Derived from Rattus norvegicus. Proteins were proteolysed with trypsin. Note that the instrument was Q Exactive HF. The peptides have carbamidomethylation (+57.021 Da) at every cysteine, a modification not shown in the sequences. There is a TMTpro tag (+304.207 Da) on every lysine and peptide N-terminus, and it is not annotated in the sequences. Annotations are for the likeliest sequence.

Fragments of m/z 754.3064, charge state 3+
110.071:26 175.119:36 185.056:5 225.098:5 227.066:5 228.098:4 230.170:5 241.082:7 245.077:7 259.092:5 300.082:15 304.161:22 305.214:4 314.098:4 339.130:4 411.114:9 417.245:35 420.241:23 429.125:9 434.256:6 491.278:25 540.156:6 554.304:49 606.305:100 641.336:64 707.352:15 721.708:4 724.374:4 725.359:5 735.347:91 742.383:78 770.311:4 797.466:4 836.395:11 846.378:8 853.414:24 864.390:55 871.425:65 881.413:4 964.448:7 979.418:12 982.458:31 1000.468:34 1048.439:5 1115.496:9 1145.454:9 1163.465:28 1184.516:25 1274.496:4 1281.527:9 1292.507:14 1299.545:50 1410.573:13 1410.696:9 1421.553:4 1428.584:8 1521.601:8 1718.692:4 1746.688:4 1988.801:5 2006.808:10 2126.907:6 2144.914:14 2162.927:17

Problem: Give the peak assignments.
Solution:
y1 +R	175.119
y2 +E	304.161
y3 +L	417.245
y4 +H	554.304
y5 +S	641.336
y6 +T	742.383
y7 +E	871.425
y8 +E	1000.468
y9 +D	1115.496
b1 +D	420.241
b2 +A	491.278
b3 +D	606.305
b4 +E	735.347
b5 +E	864.390
b6 +D	979.418
y6-H2O	724.374
y6-NH3	725.359
y7-H2O	853.414
y8-H2O	982.458
y10-H3PO4	1184.516
y11-H3PO4	1299.545
y12-H3PO4	1428.584
b5-H2O	846.378
b7-H3PO4	1048.439
b8-H3PO4	1163.465
b9-H3PO4	1292.507
b10-H3PO4	1421.553
b13-H3PO4	1746.688
b15-H3PO4	1988.801
a4	707.352
a5	836.395
int. SH	225.098
int. DE-H2O	227.066
int. EE-H2O	241.082
int. DE	245.077
int. EE	259.092
H immonium	110.071
tag ion	305.214

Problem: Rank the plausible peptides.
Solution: DADEEDS[Phospho]DEETSHLER, probability 99%

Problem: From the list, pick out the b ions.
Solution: b1, b2, b3, b4, b5 and b6.

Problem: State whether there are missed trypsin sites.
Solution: None present.

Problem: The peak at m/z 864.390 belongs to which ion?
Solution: m/z 864.390 = b5; the first 5 residues (DADEE), charge 1+.

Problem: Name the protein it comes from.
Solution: Mitochondrial transcription rescue factor 1 (Mtres1, A0A8I6A8Y4), residues 116 to 131.